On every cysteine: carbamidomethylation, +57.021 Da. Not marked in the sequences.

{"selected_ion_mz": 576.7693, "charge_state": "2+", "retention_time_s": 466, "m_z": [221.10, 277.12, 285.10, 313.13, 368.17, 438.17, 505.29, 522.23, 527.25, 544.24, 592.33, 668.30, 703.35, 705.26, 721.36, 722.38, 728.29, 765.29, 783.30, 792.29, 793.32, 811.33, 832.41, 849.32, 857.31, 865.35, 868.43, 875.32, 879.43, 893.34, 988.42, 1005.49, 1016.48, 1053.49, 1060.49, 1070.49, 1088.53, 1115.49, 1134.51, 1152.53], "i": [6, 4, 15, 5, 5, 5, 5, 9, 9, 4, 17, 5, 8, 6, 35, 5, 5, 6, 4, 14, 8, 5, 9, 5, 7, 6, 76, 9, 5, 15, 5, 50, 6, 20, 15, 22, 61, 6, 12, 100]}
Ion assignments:
| m/z | ion |
|---|---|
| 505.29 | y5 |
| 592.33 | y6 |
| 721.36 | y7 |
| 868.43 | y8 |
| 1005.49 | y9 |
| 285.10 | b2 |
| 705.26 | b6 |
| 792.29 | b7 |
| 893.34 | b8 |
| 703.35 | y7-H2O |
| 368.17 | b3-CH4SO |
| 728.29 | b7-CH4SO |
| 875.32 | b8-H2O |
| 438.17 | b8-H2O^2 |
| 865.35 | a8 |
| 1152.53 | p |
| 277.12 | int FE |
Best match: M[+15.9949]HFESGSTLK
Probability: 0.99
Modified residues: oxidation on M1; Molecular formula: C49H77N13O17S; Calculated mass: 1151.5281 Da; Share of listed intensity explained: 61%; Bond coverage: 8 of 9; Protein's organism: Bos taurus; Residues the ladder does not order: L9-K10

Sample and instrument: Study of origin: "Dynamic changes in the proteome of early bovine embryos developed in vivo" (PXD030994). Sample: Bos taurus. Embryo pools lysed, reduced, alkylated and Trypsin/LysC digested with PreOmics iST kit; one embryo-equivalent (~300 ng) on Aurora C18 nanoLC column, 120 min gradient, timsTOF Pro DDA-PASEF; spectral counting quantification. Digestion of the proteins employed trypsin. What were the spectra measured on? timsTOF Pro.